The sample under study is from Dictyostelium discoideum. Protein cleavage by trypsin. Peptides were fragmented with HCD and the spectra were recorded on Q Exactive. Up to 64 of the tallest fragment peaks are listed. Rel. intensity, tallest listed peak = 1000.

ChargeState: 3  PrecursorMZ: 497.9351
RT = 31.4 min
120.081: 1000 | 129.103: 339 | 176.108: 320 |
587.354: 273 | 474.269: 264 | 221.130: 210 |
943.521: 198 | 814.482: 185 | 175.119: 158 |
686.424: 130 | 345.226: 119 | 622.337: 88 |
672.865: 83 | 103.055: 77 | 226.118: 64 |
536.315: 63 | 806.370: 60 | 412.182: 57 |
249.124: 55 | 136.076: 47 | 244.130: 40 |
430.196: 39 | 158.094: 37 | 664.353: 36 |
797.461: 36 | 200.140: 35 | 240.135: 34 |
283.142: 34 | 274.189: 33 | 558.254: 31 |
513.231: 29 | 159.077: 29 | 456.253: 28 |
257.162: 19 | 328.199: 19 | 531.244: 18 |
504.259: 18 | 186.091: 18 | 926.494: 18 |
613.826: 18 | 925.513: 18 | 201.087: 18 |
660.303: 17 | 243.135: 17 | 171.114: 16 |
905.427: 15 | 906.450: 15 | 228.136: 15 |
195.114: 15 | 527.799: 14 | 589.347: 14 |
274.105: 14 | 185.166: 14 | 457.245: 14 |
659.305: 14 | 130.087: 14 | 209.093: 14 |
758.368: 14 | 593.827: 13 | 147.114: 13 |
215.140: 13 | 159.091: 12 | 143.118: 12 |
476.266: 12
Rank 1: FTGDKEQVIEAVR (confident, 99%)
Mods: none
Elemental formula: C65H106N18O22
Matched intensity: 73%
From protein: 6-phosphogluconate dehydrogenase, decarboxylating (gnd, Q8TA03)
Location: 321-333
Taxon: Dictyostelium discoideum
Measured neutral mass: 1490.783 Da
Order not shown by the fragments: none
Fragment matches:
m/z 120.081: imm F
m/z 587.354: y5
m/z 474.269: y4
m/z 221.130: a2
m/z 943.521: y8
m/z 814.482: y7
m/z 175.119: y1
m/z 686.424: y6
m/z 345.226: y3
m/z 622.337: y11^2
m/z 672.865: y12^2
m/z 536.315: y9^2
m/z 806.370: b7
m/z 249.124: b2
m/z 244.130: int(DK)
m/z 430.196: int(GDKE)
m/z 158.094: y1-NH3
m/z 664.353: y12-NH3^2
m/z 797.461: y7-NH3
m/z 200.140: int(QV-CO)
m/z 274.189: y2
m/z 159.077: int(TG)
m/z 257.162: y2-NH3
m/z 328.199: y3-NH3
m/z 926.494: y8-NH3
m/z 613.826: y11-NH3^2
m/z 925.513: y8-H2O
m/z 201.087: int(EA)
m/z 660.303: b6-H2O
m/z 243.135: int(IE)
m/z 171.114: int(AV)
m/z 228.136: int(QV)
m/z 527.799: y9-NH3^2
m/z 274.105: int(TGD)
m/z 457.245: y4-NH3
m/z 593.827: y10^2
m/z 215.140: int(IE-CO)
m/z 143.118: int(AV-CO)